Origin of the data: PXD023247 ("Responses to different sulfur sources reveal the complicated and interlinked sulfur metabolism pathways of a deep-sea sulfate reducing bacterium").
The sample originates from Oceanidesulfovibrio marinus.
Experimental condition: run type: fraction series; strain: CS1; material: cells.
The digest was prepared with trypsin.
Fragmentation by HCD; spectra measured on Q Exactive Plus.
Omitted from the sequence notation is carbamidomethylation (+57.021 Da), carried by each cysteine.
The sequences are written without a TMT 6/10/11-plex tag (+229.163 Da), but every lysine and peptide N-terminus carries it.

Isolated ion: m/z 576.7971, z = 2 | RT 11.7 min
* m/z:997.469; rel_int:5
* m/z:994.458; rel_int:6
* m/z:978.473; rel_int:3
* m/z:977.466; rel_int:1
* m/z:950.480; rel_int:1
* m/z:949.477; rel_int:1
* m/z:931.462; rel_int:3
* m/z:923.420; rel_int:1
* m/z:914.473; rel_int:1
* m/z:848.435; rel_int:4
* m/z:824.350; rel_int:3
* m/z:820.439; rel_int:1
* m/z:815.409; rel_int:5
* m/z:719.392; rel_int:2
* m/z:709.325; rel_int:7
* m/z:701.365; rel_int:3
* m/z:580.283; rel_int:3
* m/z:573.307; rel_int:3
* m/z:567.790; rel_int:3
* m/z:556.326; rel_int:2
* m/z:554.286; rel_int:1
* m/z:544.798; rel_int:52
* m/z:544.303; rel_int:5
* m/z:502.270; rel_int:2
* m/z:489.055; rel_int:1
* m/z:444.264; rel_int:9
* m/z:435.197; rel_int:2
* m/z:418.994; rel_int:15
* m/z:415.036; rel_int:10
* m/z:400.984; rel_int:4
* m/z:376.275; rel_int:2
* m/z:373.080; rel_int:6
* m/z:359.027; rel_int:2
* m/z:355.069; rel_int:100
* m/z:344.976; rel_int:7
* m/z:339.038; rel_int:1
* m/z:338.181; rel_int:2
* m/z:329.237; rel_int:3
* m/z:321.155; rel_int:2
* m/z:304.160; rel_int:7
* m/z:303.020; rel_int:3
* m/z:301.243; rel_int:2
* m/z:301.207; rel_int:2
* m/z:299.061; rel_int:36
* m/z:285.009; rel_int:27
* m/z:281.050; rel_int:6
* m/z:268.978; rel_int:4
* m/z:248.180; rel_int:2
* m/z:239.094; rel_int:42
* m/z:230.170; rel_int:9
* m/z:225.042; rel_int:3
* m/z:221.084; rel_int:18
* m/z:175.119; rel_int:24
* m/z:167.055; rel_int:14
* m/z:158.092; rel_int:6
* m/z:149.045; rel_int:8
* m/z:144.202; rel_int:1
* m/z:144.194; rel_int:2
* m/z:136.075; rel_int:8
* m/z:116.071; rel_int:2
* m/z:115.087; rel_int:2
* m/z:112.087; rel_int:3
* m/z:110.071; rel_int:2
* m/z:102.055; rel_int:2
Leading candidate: VDEQNYR (0.99)
Formula: C46[13C]4H78N13[15N]O17
Calculated mass: 1151.5774 Da
Intensity explained: 20%
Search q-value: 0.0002
Residues the ladder does not order: none
Fragment assignments: 102.055: imm(E) | 112.087: imm(R-NH3) | 136.075: imm(Y) | 158.092: y1-NH3 | 175.119: y1 | 230.170: tag ion | 301.243: a1 | 321.155: y2-NH3 | 329.237: b1 | 338.181: y2 | 435.197: y3-NH3 | 444.264: b2 | 567.790: parent-H2O 2+ | 573.307: b3 | 580.283: y4 | 701.365: b4 | 709.325: y5 | 815.409: b5 | 824.350: y6 | 950.480: a6 | 978.473: b6